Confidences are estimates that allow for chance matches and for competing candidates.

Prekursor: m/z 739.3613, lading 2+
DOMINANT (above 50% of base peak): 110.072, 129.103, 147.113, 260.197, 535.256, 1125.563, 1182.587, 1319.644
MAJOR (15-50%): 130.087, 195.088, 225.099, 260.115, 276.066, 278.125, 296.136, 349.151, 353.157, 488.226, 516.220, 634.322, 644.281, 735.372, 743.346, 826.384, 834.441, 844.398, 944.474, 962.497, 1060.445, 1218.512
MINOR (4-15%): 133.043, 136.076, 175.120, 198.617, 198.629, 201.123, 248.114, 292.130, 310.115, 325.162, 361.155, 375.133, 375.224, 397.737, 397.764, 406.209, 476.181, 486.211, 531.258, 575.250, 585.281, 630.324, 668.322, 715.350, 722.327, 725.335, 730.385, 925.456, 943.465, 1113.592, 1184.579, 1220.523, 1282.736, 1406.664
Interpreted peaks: 147.113 [y1 +K] | 260.197 [y2 +I] | 375.224 [y3 +D] | 535.256 [y4 +C[Carbamidomethyl]] | 634.322 [y5 +V] | 735.372 [y6 +T] | 834.441 [y7 +V] | 962.497 [y8 +Q] | 1125.563 [y9 +Y] | 1182.587 [y10 +G] | 1319.644 [y11 +H] | 1406.664 [y12 +S] | 296.136 [b3 +ASH] | 353.157 [b4 +G] | 516.220 [b5 +Y] | 644.281 [b6 +Q] | 743.346 [b7 +V] | 844.398 [b8 +T] | 943.465 [b9 +V] | 1218.512 [b11 +C[Carbamidomethyl]D] | 129.103 [y1-H2O] | 130.087 [y1-NH3] | 278.125 [b3-H2O] | 725.335 [b7-H2O] | 826.384 [b8-H2O] | 925.456 [b9-H2O] | 325.162 [a4] | 488.226 [a5] | 715.350 [a7] | 195.088 [internal HG] | 201.123 [internal VT] | 225.099 [internal SH] | 276.066 [internal C[Carbamidomethyl]D] | 292.130 [internal YQ] | 349.151 [internal GYQ] | 361.155 [internal TVC[Carbamidomethyl]] | 375.133 [internal VC[Carbamidomethyl]D] | 476.181 [internal TVC[Carbamidomethyl]D] | 486.211 [internal HGYQ] | 110.072 [immonium H] | 133.043 [immonium C(cam)] | 136.076 [immonium Y]
ID: ASHGYQVTVC[Carbamidomethyl]DIK, 99%
PTMs: carbamidomethylation on C10
Chemical formula: C63H100N18O21S
Calculated monoisotopic mass: 1476.7031 Da
Precursor error: +3.3 ppm
Share of listed intensity explained: 83%
Bond coverage: 12 of 12
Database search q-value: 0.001
Source protein: 3-hydroxybutyryl-CoA dehydrogenase (hbd, A0A0B7GU11)
Position in protein: 21-33
Precursor neutral mass: 1476.708 Da
Cleavage: one end was not made by the enzyme
Residues the ladder does not order: none

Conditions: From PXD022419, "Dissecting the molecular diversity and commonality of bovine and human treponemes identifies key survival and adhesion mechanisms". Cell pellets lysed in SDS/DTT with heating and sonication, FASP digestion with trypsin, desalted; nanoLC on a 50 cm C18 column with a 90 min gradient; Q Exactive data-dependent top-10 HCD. Cleaved with trypsin. Spectra were acquired on Q Exactive.